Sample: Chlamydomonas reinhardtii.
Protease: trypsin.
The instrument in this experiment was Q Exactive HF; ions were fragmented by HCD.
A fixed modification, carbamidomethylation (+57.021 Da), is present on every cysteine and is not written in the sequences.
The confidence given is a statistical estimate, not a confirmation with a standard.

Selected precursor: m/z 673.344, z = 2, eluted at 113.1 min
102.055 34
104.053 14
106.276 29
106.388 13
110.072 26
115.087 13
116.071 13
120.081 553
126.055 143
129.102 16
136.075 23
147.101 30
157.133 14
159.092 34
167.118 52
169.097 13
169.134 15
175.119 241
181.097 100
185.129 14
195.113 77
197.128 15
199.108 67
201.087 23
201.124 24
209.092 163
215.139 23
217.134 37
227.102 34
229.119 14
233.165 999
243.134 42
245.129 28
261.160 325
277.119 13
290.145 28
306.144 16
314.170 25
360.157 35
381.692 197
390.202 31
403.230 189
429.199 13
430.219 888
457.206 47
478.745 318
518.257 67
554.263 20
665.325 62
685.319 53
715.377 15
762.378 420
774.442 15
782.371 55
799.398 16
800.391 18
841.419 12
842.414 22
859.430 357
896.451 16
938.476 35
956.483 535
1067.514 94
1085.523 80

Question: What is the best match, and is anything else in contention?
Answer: FIEPPPFDLDR - 0.99

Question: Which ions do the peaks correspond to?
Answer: 102.055 is imm(E) | 120.081 is imm(F) | 167.118 is PP-CO internal | 175.119 is y1+ | 195.113 is PP internal | 199.108 is EP-CO internal | 201.124 is DL-CO internal | 209.092 is EP-H2O internal | 215.139 is IE-CO internal | 217.134 is PF-CO internal | 227.102 is EP internal | 229.119 is DL internal | 233.165 is a2+ | 243.134 is IE internal | 245.129 is PF internal | 261.160 is b2+ | 290.145 is y2+ | 360.157 is PFD internal | 381.692 is y6++ | 390.202 is b3+ | 403.230 is y3+ | 430.219 is y7++ | 457.206 is PPFD internal | 478.745 is y8++ | 518.257 is y4+ | 554.263 is PPPFD internal | 665.325 is y5+ | 685.319 is PPFDLD internal | 762.378 is y6+ | 841.419 is y7-H2O+ | 859.430 is y7+ | 938.476 is y8-H2O+ | 956.483 is y8+ | 1067.514 is y9-H2O+ | 1085.523 is y9+

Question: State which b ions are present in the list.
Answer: b2 and b3.

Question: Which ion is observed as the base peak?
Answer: The identity of the m/z 233.165 peak is a2+: the first 2 residues (FI), charge 1+, minus CO.